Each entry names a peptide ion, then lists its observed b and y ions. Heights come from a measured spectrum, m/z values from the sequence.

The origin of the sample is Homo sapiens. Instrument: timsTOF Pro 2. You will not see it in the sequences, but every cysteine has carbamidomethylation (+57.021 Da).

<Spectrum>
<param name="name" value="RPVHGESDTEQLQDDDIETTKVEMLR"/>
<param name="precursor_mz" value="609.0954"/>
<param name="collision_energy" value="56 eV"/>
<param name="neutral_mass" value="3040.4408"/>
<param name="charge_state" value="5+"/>
<mzs>245.648 254.161 274.159 288.203 338.680 353.230 382.196 388.228 419.243 439.709 490.233 490.288 547.310 548.286 554.755 610.339 647.354 676.353 763.385 775.449 876.497 878.411 977.545 979.459 1082.526 1106.587 1108.502 1219.672 1236.560 1334.698 1592.730</mzs>
<intensities>54 36 39 33 55 61 53 49 38 32 55 78 33 44 44 49 100 27 26 45 29 13 35 16 35 5 12 11 5 13 25</intensities>
<ion>"b(4)++" "b(2)" "b(5)++" "y(2)" "b(6)++" "b(3)" "b(7)++" "y(6)++" "y(3)" "b(8)++" "b(9)++" "b(4)" "b(5)" "y(4)" "b(10)++" "y(10)++" "y(5)" "b(6)" "b(7)" "y(6)" "y(7)" "b(8)" "y(8)" "b(9)" "y(18)++" "y(9)" "b(10)" "y(10)" "b(11)" "y(11)" "b(14)"</ion>
</Spectrum>

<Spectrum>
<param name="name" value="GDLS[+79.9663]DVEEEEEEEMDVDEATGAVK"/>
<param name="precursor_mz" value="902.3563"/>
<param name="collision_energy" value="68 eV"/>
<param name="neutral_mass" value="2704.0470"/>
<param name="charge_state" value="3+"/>
<mzs>246.181 317.218 374.240 453.138 475.287 546.325 568.165 568.269 667.233 675.367 697.311 790.394 796.276 889.463 925.319 1004.490 1054.361 1135.530 1183.404 1264.573 1312.446 1393.615 1441.489 1522.658 1570.532 1915.667</mzs>
<intensities>100 43 98 30 75 49 33 40 16 33 29 67 31 33 7 33 36 53 21 22 33 33 34 20 33 6</intensities>
<ion>"y(2)" "y(3)" "y(4)" "b(4)" "y(5)" "y(6)" "b(5)" "y(11)++" "b(6)" "y(7)" "y(13)++" "y(8)" "b(7)" "y(9)" "b(8)" "y(10)" "b(9)" "y(11)" "b(10)" "y(12)" "b(11)" "y(13)" "b(12)" "y(14)" "b(13)" "b(16)"</ion>
</Spectrum>

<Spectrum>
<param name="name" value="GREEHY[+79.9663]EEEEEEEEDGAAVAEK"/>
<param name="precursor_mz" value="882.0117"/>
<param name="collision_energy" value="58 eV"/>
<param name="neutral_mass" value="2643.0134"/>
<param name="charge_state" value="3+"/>
<mzs>214.130 259.153 276.155 305.141 343.172 347.193 445.217 446.261 472.215 509.738 517.298 588.335 609.274 645.357 703.302 760.384 767.823 889.426 1018.469 1147.511 1276.554 1405.597 1534.639 1663.682</mzs>
<intensities>24 21 57 100 28 89 21 61 44 48 54 24 91 91 18 55 33 66 28 28 34 6 13 22</intensities>
<ion>"b(2)" "y(5)++" "y(2)" "b(5)++" "b(3)" "y(3)" "y(9)++" "y(4)" "b(4)" "y(10)++" "y(5)" "y(6)" "b(5)" "y(7)" "y(13)++" "y(8)" "y(14)++" "y(9)" "y(10)" "y(11)" "y(12)" "y(13)" "y(14)" "y(15)"</ion>
</Spectrum>

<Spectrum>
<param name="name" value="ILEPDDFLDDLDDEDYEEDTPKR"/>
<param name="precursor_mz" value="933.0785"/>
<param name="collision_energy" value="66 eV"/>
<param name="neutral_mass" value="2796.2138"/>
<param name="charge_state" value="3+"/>
<mzs>200.637 356.218 400.267 453.271 501.314 519.249 568.298 616.341 745.384 756.310 812.852 874.427 927.879 984.421 1037.490 1058.504 1115.469 1152.517 1221.509 1281.559 1342.572 1396.586 1511.613 1854.751</mzs>
<intensities>64 68 78 43 57 100 73 15 44 79 51 44 68 26 36 47 49 35 52 32 30 51 24 48</intensities>
<ion>"y(3)++" "b(3)" "y(3)" "b(4)" "y(4)" "y(8)++" "b(5)" "y(5)" "y(6)" "y(12)++" "y(13)++" "y(7)" "y(15)++" "y(16)++" "y(8)" "b(9)" "y(18)++" "y(9)" "y(20)++" "y(10)" "y(22)++" "y(11)" "y(12)" "y(15)"</ion>
</Spectrum>

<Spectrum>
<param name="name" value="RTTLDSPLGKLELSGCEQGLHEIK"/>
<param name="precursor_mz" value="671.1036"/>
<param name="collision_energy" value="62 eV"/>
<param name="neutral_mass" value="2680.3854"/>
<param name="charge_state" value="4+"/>
<mzs>236.648 258.156 260.197 263.653 294.161 359.204 389.239 472.288 526.298 557.271 587.315 591.846 629.298 639.382 656.367 674.347 696.404 712.909 771.400 784.936 824.462 870.951 884.484 941.505 953.505 1022.012 1069.600 1105.560 1113.536 1170.557 1182.684 1257.589 1311.727 1370.673 1424.811 1499.716</mzs>
<intensities>27 15 4 19 22 30 5 36 22 12 100 17 10 14 19 36 11 10 11 16 9 14 33 36 12 12 10 6 5 2 21 11 8 5 2 6</intensities>
<ion>"b(4)++" "b(2)" "y(2)" "y(4)++" "b(5)++" "b(3)" "y(3)" "b(4)" "y(4)" "y(9)++" "b(5)" "b(11)++" "y(11)++" "y(5)" "b(12)++" "b(6)" "y(6)" "b(13)++" "b(7)" "b(15)++" "y(7)" "y(15)++" "b(8)" "b(9)" "y(8)" "b(19)++" "b(10)" "y(20)++" "y(9)" "y(10)" "b(11)" "y(11)" "b(12)" "y(12)" "b(13)" "y(13)"</ion>
</Spectrum>

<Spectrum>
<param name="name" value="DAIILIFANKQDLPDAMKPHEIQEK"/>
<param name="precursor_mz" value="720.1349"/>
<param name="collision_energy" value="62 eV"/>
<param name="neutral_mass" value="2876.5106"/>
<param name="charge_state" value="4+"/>
<mzs>187.071 276.155 300.155 392.203 404.214 413.239 440.730 504.777 517.298 526.324 570.298 605.816 639.408 646.341 663.330 711.856 768.398 783.400 825.911 880.452 889.941 935.493 953.988 971.556 1008.547 1011.010 1120.062 1139.588 1176.604 1210.625 1325.652 1342.737 1422.705 1535.789 1650.816 1778.874</mzs>
<intensities>17 20 45 18 17 18 22 22 28 15 21 28 13 31 12 27 22 29 13 100 11 11 20 14 5 21 12 18 14 6 10 10 14 2 12 13</intensities>
<ion>"b(2)" "y(2)" "b(3)" "y(6)++" "y(3)" "b(4)" "y(7)++" "y(8)++" "y(4)" "b(5)" "y(9)++" "y(10)++" "b(6)" "y(5)" "y(11)++" "y(12)++" "y(13)++" "y(6)" "y(14)++" "y(7)" "y(15)++" "b(17)++" "y(16)++" "b(9)" "y(8)" "y(17)++" "y(19)++" "y(9)" "y(20)++" "y(10)" "y(11)" "b(12)" "y(12)" "y(13)" "y(14)" "y(15)"</ion>
</Spectrum>

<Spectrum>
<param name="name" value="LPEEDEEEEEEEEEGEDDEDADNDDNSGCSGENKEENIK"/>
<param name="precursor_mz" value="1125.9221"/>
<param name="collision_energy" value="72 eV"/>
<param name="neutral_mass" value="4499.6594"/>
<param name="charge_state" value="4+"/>
<mzs>211.144 340.187 469.229 502.256 503.282 530.767 584.256 632.325 682.809 713.299 760.420 783.347 840.860 842.341 874.463 898.374 971.384 1003.505 1012.909 1048.427 1060.527 1100.427 1105.941 1170.462 1227.975 1229.469 1285.489 1307.590 1350.010 1358.512 1378.521 1443.042 1451.643 1487.554 1507.563 1616.597 1745.640 1931.704</mzs>
<intensities>27 97 35 79 56 81 75 55 54 100 12 64 73 56 54 46 57 21 37 70 48 49 35 49 53 52 66 30 47 45 48 70 10 30 35 40 62 36</intensities>
<ion>"b(2)" "b(3)" "b(4)" "y(8)++" "y(4)" "y(9)++" "b(5)" "y(5)" "y(12)++" "b(6)" "y(6)" "y(14)++" "y(15)++" "b(7)" "y(7)" "y(16)++" "b(8)" "y(8)" "y(18)++" "y(19)++" "y(9)" "b(9)" "y(20)++" "y(21)++" "y(22)++" "b(10)" "y(23)++" "y(11)" "y(24)++" "b(11)" "y(25)++" "y(26)++" "y(13)" "b(12)" "y(27)++" "b(13)" "b(14)" "b(16)"</ion>
</Spectrum>